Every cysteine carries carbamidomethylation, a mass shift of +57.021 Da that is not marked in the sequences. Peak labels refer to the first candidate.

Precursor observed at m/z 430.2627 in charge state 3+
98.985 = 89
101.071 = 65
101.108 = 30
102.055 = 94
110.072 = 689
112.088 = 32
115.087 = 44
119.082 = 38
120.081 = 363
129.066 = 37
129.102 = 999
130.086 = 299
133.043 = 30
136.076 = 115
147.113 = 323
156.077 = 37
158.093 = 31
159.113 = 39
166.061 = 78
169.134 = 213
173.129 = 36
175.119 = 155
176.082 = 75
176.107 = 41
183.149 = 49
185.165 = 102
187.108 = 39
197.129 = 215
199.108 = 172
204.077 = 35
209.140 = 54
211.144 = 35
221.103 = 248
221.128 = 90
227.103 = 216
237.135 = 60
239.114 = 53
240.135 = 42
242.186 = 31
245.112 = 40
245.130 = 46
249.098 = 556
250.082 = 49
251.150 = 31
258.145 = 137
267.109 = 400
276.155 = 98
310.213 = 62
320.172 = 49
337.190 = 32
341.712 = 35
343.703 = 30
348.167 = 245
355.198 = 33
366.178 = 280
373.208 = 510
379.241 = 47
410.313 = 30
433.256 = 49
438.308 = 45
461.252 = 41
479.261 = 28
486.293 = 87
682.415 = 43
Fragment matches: 147.113: y1 +K, 276.155: y2 +E, 373.208: y3 +P, 187.108: y3++, 486.293: y4 +I, 682.415: y6 +PV, 341.712: y6++, 267.109: b2 +EH, 366.178: b3 +V, 479.261: b4 +I, 240.135: b4++, 129.102: y1-H2O, 130.086: y1-NH3, 258.145: y2-H2O, 355.198: y3-H2O, 249.098: b2-H2O, 348.167: b3-H2O, 461.252: b4-H2O, 343.703: b6-H2O++, 102.055: a1, 239.114: a2, 169.134: internal-PV-CO, 183.149: internal-IP-CO, 197.129: internal-PV, 199.108: internal-PE-CO, 209.140: internal-HV-CO, 211.144: internal-IP, 227.103: internal-PE, 237.135: internal-HV, 242.186: internal-IK, 310.213: internal-PVI, 438.308: internal-VIKP, 101.108: Imm-K, 110.072: Imm-H
Best match: EHVIKPVIPEK 90%
PTMs: none | Chemical formula: C60H101N15O16 | Explained intensity: 74% | Bonds covered: 8 of 10

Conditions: Biological source: Glycine max. Stem protein extract; anti-GFP magnetic bead co-IP; on-bead trypsin digestion; HLB cleanup; Easy-nLC 1000 C18 nano-LC, 150 min gradient; Q Exactive top-10 DDA, m/z 300–2000. Sample details: strain: Williams 82; material: stem; genotype: GmIFS2-YFP transgenic; treatment: Sclerotinia sclerotiorum infection; extract: anti-GFP co-immunoprecipitation. Protein cleavage by trypsin. The data come from Q Exactive.